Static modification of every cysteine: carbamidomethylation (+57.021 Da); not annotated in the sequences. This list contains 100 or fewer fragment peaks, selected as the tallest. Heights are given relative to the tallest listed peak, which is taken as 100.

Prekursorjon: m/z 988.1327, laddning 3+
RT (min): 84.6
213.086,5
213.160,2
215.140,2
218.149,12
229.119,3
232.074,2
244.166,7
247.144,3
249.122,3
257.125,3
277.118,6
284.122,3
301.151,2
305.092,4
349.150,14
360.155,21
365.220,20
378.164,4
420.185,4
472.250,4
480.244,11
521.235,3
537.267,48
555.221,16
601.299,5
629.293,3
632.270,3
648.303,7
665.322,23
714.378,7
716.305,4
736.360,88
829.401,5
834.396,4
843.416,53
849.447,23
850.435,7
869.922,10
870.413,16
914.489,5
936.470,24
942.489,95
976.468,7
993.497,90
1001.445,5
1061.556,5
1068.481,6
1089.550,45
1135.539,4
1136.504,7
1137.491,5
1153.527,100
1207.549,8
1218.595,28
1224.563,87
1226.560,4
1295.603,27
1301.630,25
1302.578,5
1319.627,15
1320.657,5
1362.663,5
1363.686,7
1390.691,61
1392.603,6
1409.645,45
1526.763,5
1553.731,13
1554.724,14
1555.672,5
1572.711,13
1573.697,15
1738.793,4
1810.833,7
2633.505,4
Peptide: LSRDELEVFETAYNAACGSIAQGDFAK 0.99
PTMs: only the fixed ones
Precursor error: -1.7 ppm
From protein: Signal recognition particle subunit SRP72 (SMACR_07024, A0A8S9A1F2)
Taxon: Sordaria macrospora
Measured neutral mass: 2961.376 Da
Order taken from the database: L1-D4, A26-K27
Peak labels:
ion	m/z
y2	218.149
internal-EV	229.119
internal-AC	232.074
internal-VF	247.144
internal-FE-CO	249.122
internal-NAA	257.125
internal-FE	277.118
b5²⁺	301.151
internal-CGS	305.092
internal-AYN	349.150
internal-FET-H2O	360.155
y3	365.220
internal-FET	378.164
internal-AYNA	420.185
b4	472.250
y4	480.244
y5	537.267
b5	601.299
y13²⁺	648.303
y6	665.322
b6	714.378
y7	736.360
b14²⁺	834.396
b7	843.416
y8	849.447
b15²⁺	869.922
a8	914.489
y9	936.470
b8	942.489
y10-NH3	976.468
y10	993.497
a9	1061.556
b9	1089.550
y11-NH3	1136.504
y11	1153.527
y12-NH3	1207.549
b10	1218.595
y12	1224.563
y13	1295.603
b11-H2O	1301.630
b11	1319.627
b12	1390.691
y14-NH3	1392.603
y14	1409.645
b13	1553.731
b13 iso1	1554.724
y15-NH3	1555.672
y15	1572.711

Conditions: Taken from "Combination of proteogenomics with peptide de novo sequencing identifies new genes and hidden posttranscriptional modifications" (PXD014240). The sample analysed here came from Sordaria macrospora. The protein sample was treated with trypsin for digestion.